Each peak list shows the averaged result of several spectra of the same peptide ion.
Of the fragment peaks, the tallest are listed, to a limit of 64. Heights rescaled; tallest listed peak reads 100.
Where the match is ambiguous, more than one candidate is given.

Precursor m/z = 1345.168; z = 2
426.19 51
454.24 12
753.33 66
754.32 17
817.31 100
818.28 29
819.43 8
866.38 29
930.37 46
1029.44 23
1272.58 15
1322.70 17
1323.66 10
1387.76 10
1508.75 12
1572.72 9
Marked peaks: y7 817.31, y8 930.37, y9 1029.44, y12 1272.58, y14 1572.72, b5 454.24, a5 426.19, y7 M+1 818.28
Candidate peptides: {"LGGLIGYDNTLWNGSVVLPDDAPM[+15.9949]R": "highly likely"}
Modified residues: oxidation on M24 | Monoisotopic mass: 2688.3218 Da | Intensity explained: 63% | Protein's organism: Zea mays

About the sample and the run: Sample species: Zea mays. The peptide ions were fragmented by HCD. Low-resolution MS/MS; allow 0.5 m/z on fragment masses.